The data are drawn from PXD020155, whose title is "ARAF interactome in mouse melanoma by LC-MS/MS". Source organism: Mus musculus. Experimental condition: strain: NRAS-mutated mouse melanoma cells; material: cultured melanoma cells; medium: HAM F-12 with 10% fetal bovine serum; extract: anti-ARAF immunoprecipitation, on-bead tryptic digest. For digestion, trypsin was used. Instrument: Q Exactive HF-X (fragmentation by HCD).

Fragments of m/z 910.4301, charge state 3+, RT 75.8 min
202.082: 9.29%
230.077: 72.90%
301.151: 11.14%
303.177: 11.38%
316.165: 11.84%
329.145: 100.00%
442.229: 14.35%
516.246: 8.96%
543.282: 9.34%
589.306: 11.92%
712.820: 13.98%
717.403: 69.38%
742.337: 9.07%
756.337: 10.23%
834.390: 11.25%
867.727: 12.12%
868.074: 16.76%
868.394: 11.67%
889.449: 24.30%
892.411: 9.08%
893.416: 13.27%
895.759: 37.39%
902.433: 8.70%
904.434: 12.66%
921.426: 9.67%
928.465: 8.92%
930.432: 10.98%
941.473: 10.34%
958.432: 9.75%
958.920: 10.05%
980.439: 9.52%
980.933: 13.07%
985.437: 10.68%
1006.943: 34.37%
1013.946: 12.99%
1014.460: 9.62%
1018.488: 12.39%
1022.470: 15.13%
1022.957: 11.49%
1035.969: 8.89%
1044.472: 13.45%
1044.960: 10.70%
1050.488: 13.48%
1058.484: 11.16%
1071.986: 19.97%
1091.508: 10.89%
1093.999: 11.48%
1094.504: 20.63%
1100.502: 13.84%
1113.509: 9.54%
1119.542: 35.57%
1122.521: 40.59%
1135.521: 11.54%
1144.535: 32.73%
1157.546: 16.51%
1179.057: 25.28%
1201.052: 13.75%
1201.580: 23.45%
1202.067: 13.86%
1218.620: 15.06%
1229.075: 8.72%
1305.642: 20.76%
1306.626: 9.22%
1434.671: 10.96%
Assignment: NDVITVQTPAFAESVTEGDVRWEK plus a calcium ion in place of two protons (+37.947 Da), site not determined, very likely, 90%
Organism: Mus musculus
Matched peaks: y5 at 717.40, y7 at 889.45, y8 at 1018.49, y9 at 1119.54, y10 at 1218.62, y11 at 1305.64, y17++ at 980.44, y18++ at 1044.47, y19++ at 1094.00, y20++ at 1144.54, b2 at 230.08, b3 at 329.15, b4 at 442.23, b5 at 543.28, y10-NH3 at 1201.58, y18-NH3++ at 1035.97, y20-H2O++ at 1135.52, a2 at 202.08, a3 at 301.15, p-H2O+++ at 904.43, internal PAF at 316.17, y17++ isotope at 980.93, y19++ isotope at 1094.50